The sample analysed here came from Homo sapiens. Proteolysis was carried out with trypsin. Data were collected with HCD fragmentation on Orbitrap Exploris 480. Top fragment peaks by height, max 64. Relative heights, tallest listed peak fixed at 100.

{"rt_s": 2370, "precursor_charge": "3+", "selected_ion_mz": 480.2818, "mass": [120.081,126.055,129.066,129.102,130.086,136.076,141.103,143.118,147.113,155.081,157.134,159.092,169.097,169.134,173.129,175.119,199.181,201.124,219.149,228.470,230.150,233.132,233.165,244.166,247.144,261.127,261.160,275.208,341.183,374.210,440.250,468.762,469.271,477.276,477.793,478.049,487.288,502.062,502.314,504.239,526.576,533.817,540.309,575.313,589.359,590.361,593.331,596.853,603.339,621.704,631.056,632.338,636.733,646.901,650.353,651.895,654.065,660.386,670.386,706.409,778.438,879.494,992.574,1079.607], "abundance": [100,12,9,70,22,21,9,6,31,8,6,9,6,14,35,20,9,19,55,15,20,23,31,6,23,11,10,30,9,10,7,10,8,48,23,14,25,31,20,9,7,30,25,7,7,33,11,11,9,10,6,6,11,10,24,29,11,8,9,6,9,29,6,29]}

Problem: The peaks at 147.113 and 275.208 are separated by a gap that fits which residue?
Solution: They sit 128.095 apart, and that matches lysine (K) (residue mass 128.095).

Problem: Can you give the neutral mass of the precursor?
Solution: Computed: 1437.824 Da. Method: (m/z − 1.00728) × 3.

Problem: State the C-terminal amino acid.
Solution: Lysine (K)

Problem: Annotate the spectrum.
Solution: imm. F at 120.081, y1-H2O at 129.102, y1-NH3 at 130.086, imm. Y at 136.076, y1 at 147.113, a2 at 219.149, b2 at 247.144, y2 at 275.208, internal PDK at 341.183, y7(2+) at 440.250, y4 at 487.288, y9(2+) at 540.309, y10(2+) at 596.853, y5-H2O at 632.338, y5 at 650.353, y11(2+) at 670.386, y7 at 879.494, y8 at 992.574, y9 at 1079.607

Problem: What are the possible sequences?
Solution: VFISITKYPDKK, almost certain

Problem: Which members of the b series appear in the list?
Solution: b2.

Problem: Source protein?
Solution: Ceramide synthase 5 (CERS5, Q8N5B7), residues 95 to 106.

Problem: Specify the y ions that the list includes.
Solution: y1, y2, y4, y5, y7, y8, y9, y10 and y11.

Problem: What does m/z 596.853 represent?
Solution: m/z 596.853 corresponds to y10(2+), i.e. the last 10 residues (ISITKYPDKK), charge 2+.